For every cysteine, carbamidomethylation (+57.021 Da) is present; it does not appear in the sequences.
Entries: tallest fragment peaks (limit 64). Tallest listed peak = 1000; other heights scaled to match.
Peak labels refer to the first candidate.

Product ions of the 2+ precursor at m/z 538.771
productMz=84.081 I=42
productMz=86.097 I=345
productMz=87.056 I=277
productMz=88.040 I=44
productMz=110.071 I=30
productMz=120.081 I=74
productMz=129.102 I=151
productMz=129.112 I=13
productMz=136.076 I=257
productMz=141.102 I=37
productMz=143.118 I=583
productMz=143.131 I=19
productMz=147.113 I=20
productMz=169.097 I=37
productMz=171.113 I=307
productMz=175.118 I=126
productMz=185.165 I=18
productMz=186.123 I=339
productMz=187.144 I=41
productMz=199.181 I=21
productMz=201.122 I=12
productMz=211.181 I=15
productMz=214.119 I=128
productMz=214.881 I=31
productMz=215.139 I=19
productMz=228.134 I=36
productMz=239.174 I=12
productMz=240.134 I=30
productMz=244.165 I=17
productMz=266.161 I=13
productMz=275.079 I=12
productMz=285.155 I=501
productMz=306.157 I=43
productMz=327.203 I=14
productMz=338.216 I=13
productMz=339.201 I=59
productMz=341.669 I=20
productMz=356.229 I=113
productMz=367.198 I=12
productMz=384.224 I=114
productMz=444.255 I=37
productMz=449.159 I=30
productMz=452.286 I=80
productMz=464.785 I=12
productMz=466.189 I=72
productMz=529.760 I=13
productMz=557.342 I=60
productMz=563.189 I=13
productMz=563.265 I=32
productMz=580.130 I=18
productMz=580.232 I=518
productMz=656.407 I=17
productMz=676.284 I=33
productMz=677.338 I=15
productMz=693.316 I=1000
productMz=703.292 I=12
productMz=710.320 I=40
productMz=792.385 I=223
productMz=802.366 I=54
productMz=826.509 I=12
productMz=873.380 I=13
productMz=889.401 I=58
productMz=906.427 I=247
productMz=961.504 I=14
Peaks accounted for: 86.097 (immonium L/I), 87.056 (immonium N), 129.112 (immonium R), 143.118 (a2), 171.113 (b2), 175.118 (y1), 186.123 (internal NV-CO), 214.119 (internal NV), 228.134 (internal LN), 275.079 (internal NC), 285.155 (b3), 306.157 (y2), 327.203 (internal LNV), 356.229 (a4), 367.198 (b4-NH3), 384.224 (b4), 449.159 (y3-NH3), 466.189 (y3), 529.760 (p-H2O 2+), 580.232 (y4), 676.284 (y5-NH3), 693.316 (y5), 792.385 (y6), 889.401 (y7-NH3), 906.427 (y7)
Plausible peptides:
#1 GLNVINCMR, 99%
PTMs: only the fixed ones
Formula: C43H77N15O13S2
Calculated monoisotopic mass: 1075.5267 Da
Organism: Nasonia vitripennis
Neutral mass: 1075.527 Da
Residues the ladder does not order: G1-L2

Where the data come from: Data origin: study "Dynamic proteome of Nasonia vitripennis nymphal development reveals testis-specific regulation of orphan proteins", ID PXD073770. The sample under study is from Nasonia vitripennis. Protease used: trypsin. Acquisition instrument: Q Exactive HF.